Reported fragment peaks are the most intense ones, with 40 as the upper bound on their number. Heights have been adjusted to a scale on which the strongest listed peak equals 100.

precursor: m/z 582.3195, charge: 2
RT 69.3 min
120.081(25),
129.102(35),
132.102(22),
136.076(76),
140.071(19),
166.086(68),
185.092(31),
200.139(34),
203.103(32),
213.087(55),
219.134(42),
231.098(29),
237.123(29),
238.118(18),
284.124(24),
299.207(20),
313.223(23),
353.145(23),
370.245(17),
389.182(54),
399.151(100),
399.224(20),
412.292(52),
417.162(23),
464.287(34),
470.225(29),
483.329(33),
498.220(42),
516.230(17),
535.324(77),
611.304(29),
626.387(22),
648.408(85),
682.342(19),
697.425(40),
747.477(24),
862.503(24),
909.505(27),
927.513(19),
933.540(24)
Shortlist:
1) ETADVIAKVAF (very strong)
Modifications: none; Precursor error: +0.9 ppm; Share of listed intensity explained: 69%; Cleavages seen: 8 of 10; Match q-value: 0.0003; Species: Homo sapiens; Measured neutral mass: 1162.624 Da
Peak identities:
120.081(25) (immonium F),
129.102(35) (unassigned),
132.102(22) (unassigned),
136.076(76) (unassigned),
140.071(19) (unassigned),
166.086(68) (y1),
185.092(31) (unassigned),
200.139(34) (int AK),
203.103(32) (a2),
213.087(55) (b2-H2O),
219.134(42) (unassigned),
231.098(29) (b2),
237.123(29) (y2),
238.118(18) (unassigned),
284.124(24) (b3-H2O),
299.207(20) (int AKV),
313.223(23) (int IAK),
353.145(23) (unassigned),
370.245(17) (int AKVA),
389.182(54) (unassigned),
399.151(100) (b4-H2O),
399.224(20) (int ADVI),
412.292(52) (int VIAK),
417.162(23) (b4),
464.287(34) (y4),
470.225(29) (unassigned),
483.329(33) (unassigned),
498.220(42) (b5-H2O),
516.230(17) (b5),
535.324(77) (y5),
611.304(29) (b6-H2O),
626.387(22) (unassigned),
648.408(85) (y6),
682.342(19) (b7-H2O),
697.425(40) (unassigned),
747.477(24) (y7),
862.503(24) (y8),
909.505(27) (b9-H2O),
927.513(19) (b9),
933.540(24) (y9)

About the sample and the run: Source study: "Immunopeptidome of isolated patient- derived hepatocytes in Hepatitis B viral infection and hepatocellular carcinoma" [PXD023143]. Species of origin: Homo sapiens. Conditions of this sample: extract: HLA-I bound peptides (immunoprecipitation). The spectra come from peptides that were not subjected to protease digestion. Note that the data were acquired on Orbitrap Fusion Lumos with HCD fragmentation.